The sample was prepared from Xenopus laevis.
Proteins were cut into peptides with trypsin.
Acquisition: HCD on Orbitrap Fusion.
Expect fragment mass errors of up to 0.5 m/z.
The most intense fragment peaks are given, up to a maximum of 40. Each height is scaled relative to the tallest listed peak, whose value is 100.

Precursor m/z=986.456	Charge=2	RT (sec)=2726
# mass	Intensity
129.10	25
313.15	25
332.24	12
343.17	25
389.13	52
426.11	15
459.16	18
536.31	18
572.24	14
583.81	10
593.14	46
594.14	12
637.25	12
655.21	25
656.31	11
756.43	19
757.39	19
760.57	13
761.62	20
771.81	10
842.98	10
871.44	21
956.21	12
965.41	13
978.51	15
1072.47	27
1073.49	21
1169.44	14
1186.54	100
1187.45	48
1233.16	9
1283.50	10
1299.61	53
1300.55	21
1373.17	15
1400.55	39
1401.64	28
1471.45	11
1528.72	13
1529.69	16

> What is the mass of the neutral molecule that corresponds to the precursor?
First m/z − 1.00728, then × 2: 1970.897 Da.

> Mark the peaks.
ion	m/z
y3	332.24
y4	389.13
y5	536.31
y6	593.14
y7	756.43
y8	871.44
y10	1072.47
y11	1186.54
y12	1299.61
y13	1400.55
y15	1528.72
b4	343.17
b7	572.24
y1-H2O	129.10
y11-NH3	1169.44
b5-H2O	426.11
b8-H2O	655.21
y6 iso1	594.14
b8-H2O iso1	656.31
y10 iso1	1073.49
y11 iso1	1187.45
y12 iso1	1300.55
y13 iso1	1401.64

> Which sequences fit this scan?
IGGDTGATINSNDYGFGGQK (confidence 0.99)

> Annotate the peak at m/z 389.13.
mz=389.13; ion=y4; description=the last 4 residues (GGQK), charge 1+

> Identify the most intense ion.
Identity of m/z 1186.54: y11 - the last 11 residues (NSNDYGFGGQK), charge 1+.

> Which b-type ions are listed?
b4 and b7.